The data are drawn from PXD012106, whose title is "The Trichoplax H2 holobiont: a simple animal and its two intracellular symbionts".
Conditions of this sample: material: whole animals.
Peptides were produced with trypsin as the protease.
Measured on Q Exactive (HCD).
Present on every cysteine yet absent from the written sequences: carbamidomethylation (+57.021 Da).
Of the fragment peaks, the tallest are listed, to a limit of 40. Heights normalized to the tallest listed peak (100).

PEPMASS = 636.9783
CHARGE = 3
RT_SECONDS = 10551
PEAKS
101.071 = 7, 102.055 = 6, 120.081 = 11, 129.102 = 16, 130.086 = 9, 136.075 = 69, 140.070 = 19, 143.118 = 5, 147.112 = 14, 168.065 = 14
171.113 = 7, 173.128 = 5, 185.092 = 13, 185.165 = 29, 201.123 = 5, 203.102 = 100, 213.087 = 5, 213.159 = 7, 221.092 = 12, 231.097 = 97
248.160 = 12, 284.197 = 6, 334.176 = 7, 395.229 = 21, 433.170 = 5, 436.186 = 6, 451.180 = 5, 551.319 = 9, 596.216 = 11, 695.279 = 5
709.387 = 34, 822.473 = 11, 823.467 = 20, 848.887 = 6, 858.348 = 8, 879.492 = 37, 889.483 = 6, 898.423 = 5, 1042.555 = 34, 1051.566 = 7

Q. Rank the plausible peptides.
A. LVERPLDIDYVCCEK [high]

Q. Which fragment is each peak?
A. immonium Y (136.075), a2 (185.165), b7 (823.467), y1-H2O (129.102), y1 (147.112), y4 (596.216), y1-NH3 (130.086), y6 (858.348), b2 (213.159), y3 (436.186), y13^2 (848.887), immonium E (102.055), y14^2 (898.423), y5 (695.279)
Further peaks fit a co-eluting peptide: TEYGLASGVFTK/2 at m/z 636.83, with b2 (231.097), y2 (248.160), y3 (395.229), b4 (451.180), y5 (551.319), y7 (709.387), y8 (822.473), y9 (879.492), y10 (1042.555)